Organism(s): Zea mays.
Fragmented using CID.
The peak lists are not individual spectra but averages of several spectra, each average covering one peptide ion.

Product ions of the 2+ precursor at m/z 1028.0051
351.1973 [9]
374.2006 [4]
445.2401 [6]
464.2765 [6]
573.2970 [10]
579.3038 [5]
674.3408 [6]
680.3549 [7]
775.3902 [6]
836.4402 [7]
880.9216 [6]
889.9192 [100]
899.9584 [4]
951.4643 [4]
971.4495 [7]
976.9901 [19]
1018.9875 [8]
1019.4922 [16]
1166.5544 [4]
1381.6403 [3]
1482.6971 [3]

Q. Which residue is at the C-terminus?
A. Lysine, i.e. K.

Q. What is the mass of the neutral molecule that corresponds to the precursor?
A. 2053.996 Da, found by subtracting 1.00728 from the m/z and multiplying the difference by 2.

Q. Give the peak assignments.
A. 351.1973 y_3+, 464.2765 y_4+, 579.3038 y_5+, 680.3549 y_6+, 836.4402 y_8+, 951.4643 y_9+, 1166.5544 y_11+, 1381.6403 y_13+, 1482.6971 y_14+, 889.9192 y_18++, 971.4495 y_19++, 374.2006 b_3+, 445.2401 b_4+, 573.2970 b_6+, 674.3408 b_7+, 775.3902 b_8+, 880.9216 y_18-H2O++, 1018.9875 precursor-H2O++, 1019.4922 precursor-NH3++

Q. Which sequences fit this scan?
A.
#1 LYPAGATTNSQDGVTDIFGK 99%

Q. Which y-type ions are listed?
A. y3, y4, y5, y6, y8, y9, y11, y13, y14, y18 and y19.